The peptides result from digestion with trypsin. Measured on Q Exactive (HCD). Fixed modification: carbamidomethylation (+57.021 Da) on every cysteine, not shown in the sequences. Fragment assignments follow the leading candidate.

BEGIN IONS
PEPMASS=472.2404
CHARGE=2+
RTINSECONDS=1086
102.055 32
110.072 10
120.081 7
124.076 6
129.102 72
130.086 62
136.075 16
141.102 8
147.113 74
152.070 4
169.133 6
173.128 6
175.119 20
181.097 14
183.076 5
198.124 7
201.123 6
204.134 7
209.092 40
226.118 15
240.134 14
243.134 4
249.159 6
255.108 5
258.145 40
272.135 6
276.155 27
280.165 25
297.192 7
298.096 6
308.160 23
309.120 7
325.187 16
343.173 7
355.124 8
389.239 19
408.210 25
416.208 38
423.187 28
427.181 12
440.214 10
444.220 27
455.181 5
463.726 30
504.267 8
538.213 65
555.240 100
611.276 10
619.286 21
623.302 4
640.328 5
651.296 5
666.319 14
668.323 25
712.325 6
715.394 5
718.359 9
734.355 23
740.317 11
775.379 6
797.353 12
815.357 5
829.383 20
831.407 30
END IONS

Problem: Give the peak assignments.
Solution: 102.055 is imm. E; 129.102 is y1-H2O; 130.086 is y1-NH3; 147.113 is y1; 226.118 is internal-PGA; 258.145 is y2-H2O; 276.155 is y2; 325.187 is internal-PGAV; 389.239 is y3; 440.214 is b5; 463.726 is precursor-NH3^2+; 504.267 is y4; 555.240 is b6; 640.328 is a7; 668.323 is b7

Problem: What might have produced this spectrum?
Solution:
- DPGAVDLEK	fairly high